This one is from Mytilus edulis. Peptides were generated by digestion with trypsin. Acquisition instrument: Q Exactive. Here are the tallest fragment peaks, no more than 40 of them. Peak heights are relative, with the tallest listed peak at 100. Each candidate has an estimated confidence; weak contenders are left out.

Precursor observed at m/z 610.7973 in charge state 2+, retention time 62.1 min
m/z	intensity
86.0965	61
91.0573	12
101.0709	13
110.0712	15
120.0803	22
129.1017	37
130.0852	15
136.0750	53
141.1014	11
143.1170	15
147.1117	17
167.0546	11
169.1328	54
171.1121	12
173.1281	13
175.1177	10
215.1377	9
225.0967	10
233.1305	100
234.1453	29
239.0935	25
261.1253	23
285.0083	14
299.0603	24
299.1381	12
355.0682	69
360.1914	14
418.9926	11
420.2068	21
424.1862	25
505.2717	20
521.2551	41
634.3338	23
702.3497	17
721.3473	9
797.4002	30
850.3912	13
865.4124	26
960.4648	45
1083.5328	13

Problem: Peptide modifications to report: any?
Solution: Yes, list oxidation on M1.

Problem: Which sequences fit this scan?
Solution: M(ox)IYYITGESK
Probability: 99%

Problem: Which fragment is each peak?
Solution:
147.11  y1
234.15  y2
420.21  y4
521.26  y5
634.33  y6
797.40  y7
960.46  y8
261.13  b2
424.19  b3
129.10  y1-H2O
130.09  y1-NH3
360.19  b3-CH4SO
233.13  a2
215.14  int(IT)
86.10  Imm-L/I
136.08  Imm-Y

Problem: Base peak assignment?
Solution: m/z 233.1305 is due to a2, that is, the first 2 residues (MI), charge 1+, minus CO.

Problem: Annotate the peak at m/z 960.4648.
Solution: The identity of the m/z 960.4648 peak is y8: the last 8 residues (YYITGESK), charge 1+.

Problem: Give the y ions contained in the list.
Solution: y1, y2, y4, y5, y6, y7 and y8.